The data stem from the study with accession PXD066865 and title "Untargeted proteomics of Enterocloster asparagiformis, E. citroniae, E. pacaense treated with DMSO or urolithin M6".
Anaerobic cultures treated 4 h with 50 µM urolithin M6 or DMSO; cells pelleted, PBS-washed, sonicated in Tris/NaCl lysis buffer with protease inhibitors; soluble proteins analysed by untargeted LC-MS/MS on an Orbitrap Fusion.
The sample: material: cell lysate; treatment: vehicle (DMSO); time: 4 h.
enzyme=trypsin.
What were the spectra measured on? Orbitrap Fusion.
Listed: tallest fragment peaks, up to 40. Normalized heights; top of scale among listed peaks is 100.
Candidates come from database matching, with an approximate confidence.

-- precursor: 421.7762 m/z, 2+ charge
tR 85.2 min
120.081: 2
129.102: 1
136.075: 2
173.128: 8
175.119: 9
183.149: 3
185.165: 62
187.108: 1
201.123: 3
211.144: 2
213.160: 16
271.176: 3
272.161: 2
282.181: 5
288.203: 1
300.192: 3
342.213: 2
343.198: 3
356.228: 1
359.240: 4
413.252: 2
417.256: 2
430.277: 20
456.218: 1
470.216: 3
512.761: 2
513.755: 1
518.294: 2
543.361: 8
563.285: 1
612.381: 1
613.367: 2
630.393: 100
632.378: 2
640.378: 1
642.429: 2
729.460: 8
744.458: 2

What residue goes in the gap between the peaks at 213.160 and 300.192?
The distance between the peaks is 87.032, which fits the residue mass of serine (S), 87.032.

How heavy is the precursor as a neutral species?
Multiplying (m/z − 1.00728) by 2 gives a neutral mass of 841.538 Da.

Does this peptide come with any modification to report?
Modifications to report: none.

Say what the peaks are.
175.12 = y1 +R; 288.20 = y2 +L; 359.24 = y3 +A; 430.28 = y4 +A; 543.36 = y5 +I; 630.39 = y6 +S; 729.46 = y7 +V; 213.16 = b2 +LV; 300.19 = b3 +S; 271.18 = y2-NH3; 342.21 = y3-NH3; 413.25 = y4-NH3; 612.38 = y6-H2O; 613.37 = y6-NH3; 356.23 = y7-H2O++; 282.18 = b3-H2O; 185.17 = a2; 173.13 = int SI-CO; 187.11 = int VS; 201.12 = int SI; 272.16 = int SIA; 343.20 = int SIAA

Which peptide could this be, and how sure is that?
LVSIAALR
Est. probability: 0.99
Close rivals: -

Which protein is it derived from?
Glutamine--tRNA ligase (ABID13_004409, A0AA41K6L9, Enterocloster citroniae), residues 300 to 307 (other genes whose proteins hold it: 2).

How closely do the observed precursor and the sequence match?
Referenced to the computed m/z of 421.7765, the error is -0.8 ppm.

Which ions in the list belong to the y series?
y1, y2, y3, y4, y5, y6 and y7.

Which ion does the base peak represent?
That peak, m/z 630.393, is y6: the last 6 residues (SIAALR), charge 1+.